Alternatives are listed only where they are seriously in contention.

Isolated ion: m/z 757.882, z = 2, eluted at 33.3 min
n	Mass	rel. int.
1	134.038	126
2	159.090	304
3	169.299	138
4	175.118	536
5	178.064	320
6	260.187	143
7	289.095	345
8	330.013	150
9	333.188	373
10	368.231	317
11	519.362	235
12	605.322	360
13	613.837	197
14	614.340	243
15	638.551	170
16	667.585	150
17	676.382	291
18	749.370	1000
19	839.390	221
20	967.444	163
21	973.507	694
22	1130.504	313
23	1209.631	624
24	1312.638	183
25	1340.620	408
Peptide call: C(+57.02)QPRPAEQYPLR [99%]
PTMs: carbamidomethylation on C1
Chemical formula: C65H103N21O19S
Theoretical neutral mass: 1513.7460 Da
Bonds covered: 6 of 11
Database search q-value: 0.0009
Protein: Insulin-like growth factor-binding protein 3 (Igfbp3, P47878)
Residues: 96-107
Identified fragments: 175.12 y1 +R; 676.38 y5; 973.51 y8 +PAE; 613.84 y10^2 +PR; 289.10 b2 +C(+57.02)Q; 839.39 b7; 967.44 b8 +Q; 1130.50 b9 +Y; 1340.62 b11 +PL; 368.23 y3-17; 1209.63 y10-17; 605.32 y10-17^2; 1312.64 a11; 749.37 prec-17^2; 614.34 y10^2 iso1

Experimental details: The sample was taken from Mus musculus. Enzymatic digestion was performed using trypsin. Instrument used: Q Exactive. Fragmentation used: HCD.